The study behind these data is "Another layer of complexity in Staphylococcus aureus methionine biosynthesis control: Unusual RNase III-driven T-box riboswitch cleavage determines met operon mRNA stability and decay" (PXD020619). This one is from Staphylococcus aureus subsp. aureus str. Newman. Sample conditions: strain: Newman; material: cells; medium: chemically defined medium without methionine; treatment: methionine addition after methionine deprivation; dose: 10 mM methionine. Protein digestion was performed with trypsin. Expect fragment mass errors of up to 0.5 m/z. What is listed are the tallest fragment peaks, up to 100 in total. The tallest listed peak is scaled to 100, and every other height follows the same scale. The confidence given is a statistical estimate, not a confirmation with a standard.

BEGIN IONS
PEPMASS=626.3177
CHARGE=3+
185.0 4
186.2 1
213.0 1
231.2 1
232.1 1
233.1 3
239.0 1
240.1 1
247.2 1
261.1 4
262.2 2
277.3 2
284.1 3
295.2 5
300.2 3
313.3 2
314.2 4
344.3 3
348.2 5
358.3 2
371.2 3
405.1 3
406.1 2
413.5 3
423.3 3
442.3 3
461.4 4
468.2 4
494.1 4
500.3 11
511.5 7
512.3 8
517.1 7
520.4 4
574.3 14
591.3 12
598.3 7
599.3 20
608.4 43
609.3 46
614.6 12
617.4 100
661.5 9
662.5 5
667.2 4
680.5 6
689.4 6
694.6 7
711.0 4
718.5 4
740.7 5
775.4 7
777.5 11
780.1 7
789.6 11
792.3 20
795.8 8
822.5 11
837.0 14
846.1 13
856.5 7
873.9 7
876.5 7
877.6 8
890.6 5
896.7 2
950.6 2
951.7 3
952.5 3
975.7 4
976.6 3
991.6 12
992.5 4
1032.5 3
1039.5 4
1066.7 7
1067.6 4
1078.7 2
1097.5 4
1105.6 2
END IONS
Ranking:
1. SVLGDHVNQAGSLVEADR(+10.01) | almost certain, 99%
Modified residues: a heavy SILAC label on R18
Precursor error: -0.1 ppm
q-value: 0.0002
Species: Staphylococcus aureus
Measured neutral mass: 1875.931 Da
Stretches of unproven order: S1-V2, L3-H6, V7-N8, S12-L13, A16-R18
Interpreted peaks: 371.2 is y3; 500.3 is y4; 599.3 is y5; 856.5 is y8; 846.1 is y16^2+; 609.3 is b6; 822.5 is b8; 950.6 is b9; 511.5 is b10^2+; 1078.7 is b11; 689.4 is b14^2+; 837.0 is y16-H2O^2+; 591.3 is b6-H2O; 574.3 is b12-H2O^2+; 789.6 is y15^2+ or b16^2+